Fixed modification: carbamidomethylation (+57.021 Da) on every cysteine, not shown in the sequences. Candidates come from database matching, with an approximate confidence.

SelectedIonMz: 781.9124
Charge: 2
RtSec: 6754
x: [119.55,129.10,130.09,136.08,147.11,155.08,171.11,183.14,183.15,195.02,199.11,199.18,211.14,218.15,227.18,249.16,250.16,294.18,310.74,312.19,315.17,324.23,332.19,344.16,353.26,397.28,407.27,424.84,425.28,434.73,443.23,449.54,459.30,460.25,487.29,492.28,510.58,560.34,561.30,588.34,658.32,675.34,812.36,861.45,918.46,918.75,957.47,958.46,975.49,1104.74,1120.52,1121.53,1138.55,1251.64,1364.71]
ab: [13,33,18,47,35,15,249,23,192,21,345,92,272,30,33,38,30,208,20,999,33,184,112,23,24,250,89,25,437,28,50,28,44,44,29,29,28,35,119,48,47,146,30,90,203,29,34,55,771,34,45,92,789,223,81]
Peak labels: y1 = 147.11; y2 = 218.15; y3 = 332.19; y4 = 460.25; y5 = 561.30; y6 = 675.34; y8 = 861.45; y9 = 918.46; y10 = 975.49; y11 = 1138.55; y12 = 1251.64; y13 = 1364.71; b2 = 199.11; b3 = 312.19; b4 = 425.28; b5 = 588.34; y1-H2O = 129.10; y1-NH3 = 130.09; y3-NH3 = 315.17; y4-NH3 = 443.23; y6-NH3 = 658.32; y10-H2O = 957.47; y10-NH3 = 958.46; y11-H2O = 1120.52; y11-NH3 = 1121.53; b3-H2O = 294.18; b4-H2O = 407.27; a2 = 171.11; a4 = 397.28; internal PL-CO = 183.15; internal LL-CO = 199.18; internal PL = 211.14; internal LL = 227.18; internal PLL = 324.23; internal NTQ = 344.16; imm. Y = 136.08
Matches:
- TPLLYGGSVNTQNAK	high
Molecular formula: C68H111N19O23; Calculated mass: 1561.8100 Da; Share of listed intensity explained: 93%

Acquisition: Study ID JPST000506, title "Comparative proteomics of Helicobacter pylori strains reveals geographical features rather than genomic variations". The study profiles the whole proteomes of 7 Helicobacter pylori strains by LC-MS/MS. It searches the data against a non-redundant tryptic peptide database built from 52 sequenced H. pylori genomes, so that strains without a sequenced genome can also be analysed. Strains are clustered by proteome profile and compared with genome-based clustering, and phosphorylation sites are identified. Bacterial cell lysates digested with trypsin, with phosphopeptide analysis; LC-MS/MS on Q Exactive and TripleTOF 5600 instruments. Recorded for this sample: organism: Helicobacter pylori. Protein cleavage by trypsin.